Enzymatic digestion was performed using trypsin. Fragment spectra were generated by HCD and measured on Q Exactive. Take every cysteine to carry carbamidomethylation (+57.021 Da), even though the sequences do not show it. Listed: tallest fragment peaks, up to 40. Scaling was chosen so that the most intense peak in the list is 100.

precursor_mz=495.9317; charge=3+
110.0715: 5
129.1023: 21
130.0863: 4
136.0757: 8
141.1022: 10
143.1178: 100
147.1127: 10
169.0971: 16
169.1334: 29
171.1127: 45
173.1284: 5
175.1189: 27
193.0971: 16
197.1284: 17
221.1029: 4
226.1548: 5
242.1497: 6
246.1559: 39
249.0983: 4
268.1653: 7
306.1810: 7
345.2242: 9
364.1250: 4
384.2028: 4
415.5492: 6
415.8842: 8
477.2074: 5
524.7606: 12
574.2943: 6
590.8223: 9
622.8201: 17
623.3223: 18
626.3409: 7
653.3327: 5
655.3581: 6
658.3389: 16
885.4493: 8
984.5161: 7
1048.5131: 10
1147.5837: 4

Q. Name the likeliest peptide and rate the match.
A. GIAPVYGDKYM[Oxidation]KK (very high)

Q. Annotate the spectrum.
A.
129.1023 y1-H2O+
130.0863 y1-NH3+
136.0757 imm. Y
141.1022 int. AP-CO
143.1178 a2+
147.1127 y1+
169.0971 int. AP
169.1334 int. PV-CO
171.1127 b2+
197.1284 int. PV
242.1497 b3+
268.1653 int. APV
415.5492 y10+++
415.8842 y10+++ 13C
524.7606 y8++
574.2943 y9++
590.8223 y10-CH4SO++
622.8201 y10++
623.3223 y10++ 13C
626.3409 y11-CH4SO++
658.3389 y11++
885.4493 y7+
984.5161 y8-CH4SO+
1048.5131 y8+
1147.5837 y9+